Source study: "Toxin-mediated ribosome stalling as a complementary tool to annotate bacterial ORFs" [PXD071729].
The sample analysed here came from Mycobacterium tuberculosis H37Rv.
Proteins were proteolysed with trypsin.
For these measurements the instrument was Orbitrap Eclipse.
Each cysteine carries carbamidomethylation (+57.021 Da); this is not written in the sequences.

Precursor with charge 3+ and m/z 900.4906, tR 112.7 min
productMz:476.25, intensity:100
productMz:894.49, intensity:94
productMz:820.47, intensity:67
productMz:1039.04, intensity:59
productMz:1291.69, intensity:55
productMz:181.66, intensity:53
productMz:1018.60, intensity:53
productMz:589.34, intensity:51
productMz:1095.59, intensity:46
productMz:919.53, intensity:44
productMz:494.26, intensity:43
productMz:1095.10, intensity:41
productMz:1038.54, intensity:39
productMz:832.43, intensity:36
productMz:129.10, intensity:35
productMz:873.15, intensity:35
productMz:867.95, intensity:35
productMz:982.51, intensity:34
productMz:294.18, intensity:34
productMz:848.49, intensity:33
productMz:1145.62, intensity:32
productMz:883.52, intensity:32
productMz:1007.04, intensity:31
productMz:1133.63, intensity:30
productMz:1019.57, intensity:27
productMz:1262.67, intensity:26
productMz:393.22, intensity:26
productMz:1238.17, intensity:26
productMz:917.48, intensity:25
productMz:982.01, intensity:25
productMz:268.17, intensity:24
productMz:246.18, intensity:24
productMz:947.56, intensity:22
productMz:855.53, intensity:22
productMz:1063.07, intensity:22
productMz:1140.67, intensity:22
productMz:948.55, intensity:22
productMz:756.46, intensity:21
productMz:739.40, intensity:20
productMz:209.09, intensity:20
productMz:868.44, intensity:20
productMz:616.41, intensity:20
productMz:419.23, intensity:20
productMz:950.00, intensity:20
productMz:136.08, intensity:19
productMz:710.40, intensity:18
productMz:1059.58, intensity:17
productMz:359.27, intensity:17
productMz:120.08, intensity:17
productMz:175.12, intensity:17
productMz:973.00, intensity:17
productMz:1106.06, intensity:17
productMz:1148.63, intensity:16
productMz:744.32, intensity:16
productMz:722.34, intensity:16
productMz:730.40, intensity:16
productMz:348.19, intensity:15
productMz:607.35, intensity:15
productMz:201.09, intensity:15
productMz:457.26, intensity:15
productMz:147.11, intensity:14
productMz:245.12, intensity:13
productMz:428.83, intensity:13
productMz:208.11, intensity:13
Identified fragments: y1 +K 147.11; y2 +V 246.18; y3 +L 359.27; y6 +SGL 616.41; y8 +GM[Oxidation] 820.47; y9 +V 919.53; y10 +V 1018.60; y11 +D 1133.63; y13 +SA 1291.69; y14²⁺ +K 710.40; y16²⁺ +ED 832.43; y17²⁺ +A 867.95; y18²⁺ +V 917.48; y19²⁺ +E 982.01; y20²⁺ +L 1038.54; y21²⁺ +I 1095.10; y22²⁺ +T 1145.62; y1-H2O 129.10; y8-CH4SO 756.46; y9-CH4SO 855.53; y12-CH4SO 1140.67; y19-H2O²⁺ 973.00; b2-H2O 208.11; b2-NH3 209.09; b4-NH3 393.22; b5-NH3 494.26; b6-NH3 607.35; b8-H2O 848.49; b9-H2O 947.56; b9-NH3 948.55; b10-NH3 1019.57; b11-NH3 1148.63; b12-H2O 1262.67; b14-H2O²⁺ 739.40; b22-NH3²⁺ 1106.06; precursor-H2O³⁺ 894.49; int(AE) 201.09; y19²⁺ M+1 982.51; y20²⁺ M+1 1039.04
Sequence: QPIATILEVAEDKSADVVGM[Oxidation]SGLLVK
Reliability: 99%
Elemental formula: C118H203N29O40S | Theoretical neutral mass: 2698.4463 Da | Mass error: +1.4 ppm | Bond coverage: 17 of 25 | Protein match: Methionine synthase (metH, O33259) | Protein positions: 767-792 | Residues the ladder does not order: Q1-A4, E11-D12, S14-A15, G19-M20, S21-L23